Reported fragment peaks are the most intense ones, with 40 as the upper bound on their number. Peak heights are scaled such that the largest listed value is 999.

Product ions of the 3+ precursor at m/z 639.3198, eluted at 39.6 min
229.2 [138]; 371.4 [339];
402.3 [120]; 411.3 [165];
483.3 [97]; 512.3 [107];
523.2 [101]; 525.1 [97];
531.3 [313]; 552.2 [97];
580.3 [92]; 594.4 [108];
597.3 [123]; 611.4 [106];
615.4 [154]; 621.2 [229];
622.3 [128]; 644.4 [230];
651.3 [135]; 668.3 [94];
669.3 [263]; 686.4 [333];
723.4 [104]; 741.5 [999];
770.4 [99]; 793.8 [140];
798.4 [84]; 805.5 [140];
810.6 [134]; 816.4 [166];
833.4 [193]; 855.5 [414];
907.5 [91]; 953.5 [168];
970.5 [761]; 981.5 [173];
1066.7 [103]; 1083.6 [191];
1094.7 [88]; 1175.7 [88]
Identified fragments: 402.3 y3 +NLR | 531.3 y4 +E | 644.4 y5 +I | 741.5 y6 +P | 371.4 y6++ | 855.5 y7 +N | 970.5 y8 +D | 1083.6 y9 +I | 651.3 y11++ +AF | 793.8 y14++ +GID | 229.2 b2 +(cam)-NG | 615.4 b6 | 686.4 b7 +A | 833.4 b8 +F | 1175.7 b11 +IDN | 723.4 y6-H2O | 953.5 y8-NH3 | 483.3 b5-NH3 | 597.3 b6-H2O | 668.3 b7-H2O | 669.3 b7-NH3 | 816.4 b8-NH3
ID: (cam)-NGTGIDAFIDNPIENLR (55%) / NGTGID(cam)AFIDNPIENLR (10%) / other (35%)
Neutral mass: 1914.938 Da

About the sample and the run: Proteolysis: trypsin. Tandem mass spectra were obtained on Orbitrap Fusion Lumos. Low-resolution MS/MS; allow 0.5 m/z on fragment masses.